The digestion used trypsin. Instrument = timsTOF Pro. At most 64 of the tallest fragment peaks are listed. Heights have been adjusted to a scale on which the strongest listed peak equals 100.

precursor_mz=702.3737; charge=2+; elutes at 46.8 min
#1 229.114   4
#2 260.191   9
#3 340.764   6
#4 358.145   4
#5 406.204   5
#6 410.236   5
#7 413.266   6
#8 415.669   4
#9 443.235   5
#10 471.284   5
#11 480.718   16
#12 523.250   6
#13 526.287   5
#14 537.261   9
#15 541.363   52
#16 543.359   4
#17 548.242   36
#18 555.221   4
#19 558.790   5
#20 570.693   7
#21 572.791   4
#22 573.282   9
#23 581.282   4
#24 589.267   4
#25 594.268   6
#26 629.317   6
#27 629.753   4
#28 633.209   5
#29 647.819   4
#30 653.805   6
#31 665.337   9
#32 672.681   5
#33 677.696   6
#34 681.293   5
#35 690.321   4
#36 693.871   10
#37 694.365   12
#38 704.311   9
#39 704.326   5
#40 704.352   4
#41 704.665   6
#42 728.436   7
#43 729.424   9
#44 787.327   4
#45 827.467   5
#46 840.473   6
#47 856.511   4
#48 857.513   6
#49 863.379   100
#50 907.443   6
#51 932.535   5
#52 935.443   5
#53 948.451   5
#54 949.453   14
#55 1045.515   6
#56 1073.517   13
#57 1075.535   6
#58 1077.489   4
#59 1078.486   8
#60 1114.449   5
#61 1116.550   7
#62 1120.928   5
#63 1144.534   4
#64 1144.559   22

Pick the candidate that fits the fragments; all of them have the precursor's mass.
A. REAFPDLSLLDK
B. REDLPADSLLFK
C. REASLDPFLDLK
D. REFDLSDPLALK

Option D.

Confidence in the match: 0.99
Peak identities:
internal DL 229.114
y2 260.191
b8 2+ 480.718
b9 2+ 537.261
y5 541.363
b4 548.242
b10 2+ 572.791
b11 2+ 629.317
parent-NH3 2+ 693.871
y8 856.511
b7 863.379
a9 1045.515
b9 1073.517
a10 1116.550
b10 1144.559